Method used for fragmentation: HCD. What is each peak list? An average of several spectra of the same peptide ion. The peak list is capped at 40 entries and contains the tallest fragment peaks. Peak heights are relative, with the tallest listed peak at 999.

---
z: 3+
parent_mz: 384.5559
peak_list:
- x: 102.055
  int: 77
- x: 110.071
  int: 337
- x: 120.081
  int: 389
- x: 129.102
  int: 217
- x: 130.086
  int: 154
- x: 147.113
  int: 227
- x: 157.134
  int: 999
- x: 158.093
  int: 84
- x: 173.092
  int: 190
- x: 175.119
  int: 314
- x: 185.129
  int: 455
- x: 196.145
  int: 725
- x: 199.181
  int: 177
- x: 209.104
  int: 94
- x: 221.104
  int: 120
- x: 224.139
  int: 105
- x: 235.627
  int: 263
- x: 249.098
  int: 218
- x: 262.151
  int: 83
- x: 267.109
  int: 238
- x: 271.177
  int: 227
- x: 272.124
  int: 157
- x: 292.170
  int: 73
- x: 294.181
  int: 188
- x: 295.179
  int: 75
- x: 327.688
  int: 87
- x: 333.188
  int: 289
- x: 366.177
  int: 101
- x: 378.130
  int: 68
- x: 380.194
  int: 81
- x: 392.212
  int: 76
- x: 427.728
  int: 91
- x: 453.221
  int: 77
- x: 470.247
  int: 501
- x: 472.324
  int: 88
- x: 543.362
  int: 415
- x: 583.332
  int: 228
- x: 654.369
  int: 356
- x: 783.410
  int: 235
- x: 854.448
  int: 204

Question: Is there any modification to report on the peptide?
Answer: Negative.

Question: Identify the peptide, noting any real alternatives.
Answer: ALLAEALHASR (secure)

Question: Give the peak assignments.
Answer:
- 102.055: Imm-E
- 110.071: Imm-H
- 157.134: a2
- 158.093: y1-NH3
- 175.119: y1
- 185.129: b2
- 209.104: int(HA)
- 235.627: y4^2
- 262.151: y2
- 272.124: int(AEA)
- 292.170: y5^2
- 327.688: y6^2
- 333.188: y3
- 392.212: y7^2
- 427.728: y8^2
- 453.221: y4-NH3
- 470.247: y4
- 583.332: y5
- 654.369: y6
- 783.410: y7
- 854.448: y8

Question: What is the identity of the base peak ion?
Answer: m/z 157.134 represents a2, namely the first 2 residues (AL), charge 1+, minus CO.

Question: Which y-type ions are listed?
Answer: y1, y2, y3, y4, y5, y6, y7 and y8.

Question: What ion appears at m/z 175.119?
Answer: The ion y1 accounts for m/z 175.119: the last residue (R), charge 1+.

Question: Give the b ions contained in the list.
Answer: b2.